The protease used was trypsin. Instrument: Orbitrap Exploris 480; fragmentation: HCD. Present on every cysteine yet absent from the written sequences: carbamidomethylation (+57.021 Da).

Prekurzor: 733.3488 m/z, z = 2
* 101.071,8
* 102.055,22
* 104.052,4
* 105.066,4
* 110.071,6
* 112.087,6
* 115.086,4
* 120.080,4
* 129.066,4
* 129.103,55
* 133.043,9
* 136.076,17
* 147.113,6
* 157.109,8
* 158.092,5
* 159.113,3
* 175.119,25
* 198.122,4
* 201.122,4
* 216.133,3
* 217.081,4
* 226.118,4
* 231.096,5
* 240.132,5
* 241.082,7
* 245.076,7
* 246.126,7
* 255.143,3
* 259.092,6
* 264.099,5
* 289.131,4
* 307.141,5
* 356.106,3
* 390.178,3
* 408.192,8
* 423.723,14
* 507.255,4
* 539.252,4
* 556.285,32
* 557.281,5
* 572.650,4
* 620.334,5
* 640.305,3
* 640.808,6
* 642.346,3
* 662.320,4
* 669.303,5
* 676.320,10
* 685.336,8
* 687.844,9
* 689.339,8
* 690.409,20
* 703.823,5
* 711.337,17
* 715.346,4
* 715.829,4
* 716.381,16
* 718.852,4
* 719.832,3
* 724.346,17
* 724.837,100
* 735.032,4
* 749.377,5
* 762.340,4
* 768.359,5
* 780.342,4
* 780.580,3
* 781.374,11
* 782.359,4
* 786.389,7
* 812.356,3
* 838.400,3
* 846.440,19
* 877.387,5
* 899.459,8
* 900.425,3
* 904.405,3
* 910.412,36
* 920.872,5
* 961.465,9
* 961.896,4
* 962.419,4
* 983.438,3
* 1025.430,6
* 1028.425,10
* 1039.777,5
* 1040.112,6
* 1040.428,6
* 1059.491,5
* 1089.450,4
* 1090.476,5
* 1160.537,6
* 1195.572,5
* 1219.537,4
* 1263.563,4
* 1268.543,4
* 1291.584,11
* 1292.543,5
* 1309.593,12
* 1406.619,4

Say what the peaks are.
175.119 -> y1 +R; 781.374 -> y6; 910.412 -> y7 +E; 1025.430 -> y8 +D; 1309.593 -> y11 +NGI; 556.285 -> b5; 685.336 -> b6 +E; 899.459 -> b8 +TI; 1059.491 -> b9 +C; 1160.537 -> b10 +T; 1291.584 -> b11 +M; 157.109 -> y1-H2O; 158.092 -> y1-NH3; 289.131 -> y2-NH3; 390.178 -> y3-NH3; 662.320 -> y5-H2O; 539.252 -> b5-NH3; 768.359 -> b7-H2O; 724.346 -> precursor-H2O++; 724.837 -> precursor-NH3++; 102.055 -> Imm-E; 104.052 -> Imm-M; 112.087 -> Imm-R-NH3; 133.043 -> Imm-C(cam)

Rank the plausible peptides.
1. RNGIDETICTMR: near certain, 99%

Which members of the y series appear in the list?
y1, y6, y7, y8 and y11.

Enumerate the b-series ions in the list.
b5, b6, b8, b9, b10 and b11.